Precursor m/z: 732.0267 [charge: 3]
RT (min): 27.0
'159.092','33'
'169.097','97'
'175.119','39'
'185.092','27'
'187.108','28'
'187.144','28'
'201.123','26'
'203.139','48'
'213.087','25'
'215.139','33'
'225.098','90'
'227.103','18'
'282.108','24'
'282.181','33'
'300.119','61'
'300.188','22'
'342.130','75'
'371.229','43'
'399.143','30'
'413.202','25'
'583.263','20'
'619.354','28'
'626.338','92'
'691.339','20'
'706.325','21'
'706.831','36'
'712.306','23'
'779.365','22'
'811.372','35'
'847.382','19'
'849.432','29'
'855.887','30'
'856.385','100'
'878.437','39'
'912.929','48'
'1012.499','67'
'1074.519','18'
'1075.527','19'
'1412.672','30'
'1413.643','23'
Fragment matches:
203.14  y2
225.10  b2
282.11  internal PSD-H2O
282.18  internal LPA
300.12  internal PSD
371.23  y4
399.14  b3
413.20  internal DLPS
583.26  b5
706.33  b12²⁺
706.83  b12²⁺ isotope
712.31  b6
811.37  b7
855.89  b15²⁺
Potential peptides: {"SHC(pam)IAEVKEDDLPSDLPALA": "90%"}
Elemental formula: C94H152N24O34S
Theoretical neutral mass: 2193.0623 Da
Error: -1.9 ppm
Explained intensity: 34%
Bond coverage: 9 of 19
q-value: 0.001
Observed mass: 2193.058 Da
Peptide ends: one end was not made by the enzyme

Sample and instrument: enzyme=trypsin. The instrument was Orbitrap Exploris 240, and the fragmentation method was HCD.